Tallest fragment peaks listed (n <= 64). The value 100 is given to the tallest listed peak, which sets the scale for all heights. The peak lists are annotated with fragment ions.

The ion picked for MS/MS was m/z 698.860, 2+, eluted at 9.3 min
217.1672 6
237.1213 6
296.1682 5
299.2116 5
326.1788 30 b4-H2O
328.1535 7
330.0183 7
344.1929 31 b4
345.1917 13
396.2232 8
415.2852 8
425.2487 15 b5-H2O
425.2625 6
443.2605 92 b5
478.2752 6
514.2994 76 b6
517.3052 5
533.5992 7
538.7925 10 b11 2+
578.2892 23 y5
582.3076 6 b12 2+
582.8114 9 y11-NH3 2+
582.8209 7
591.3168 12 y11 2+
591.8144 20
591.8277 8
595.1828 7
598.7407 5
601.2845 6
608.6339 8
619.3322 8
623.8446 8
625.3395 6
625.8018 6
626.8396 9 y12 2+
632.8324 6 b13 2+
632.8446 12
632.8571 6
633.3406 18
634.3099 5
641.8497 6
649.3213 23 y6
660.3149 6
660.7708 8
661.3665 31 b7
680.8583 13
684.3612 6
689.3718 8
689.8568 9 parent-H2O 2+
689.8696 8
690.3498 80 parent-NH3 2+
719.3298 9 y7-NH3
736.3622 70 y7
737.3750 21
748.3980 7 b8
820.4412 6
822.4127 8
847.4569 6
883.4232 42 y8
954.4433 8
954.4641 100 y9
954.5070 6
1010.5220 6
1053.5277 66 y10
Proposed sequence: GSAKVAFSATRSTN
How sure: 99%
Modified residues: none; Explained intensity: 69%; Species: Mus musculus

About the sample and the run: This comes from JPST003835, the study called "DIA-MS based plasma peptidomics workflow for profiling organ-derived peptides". Source organism: Mus musculus. Conditions of this sample: material: cerebellum; extract: endogenous peptide extract. The peptides went into the measurement without being digested by a protease. Mass spectrometer used: timsTOF HT.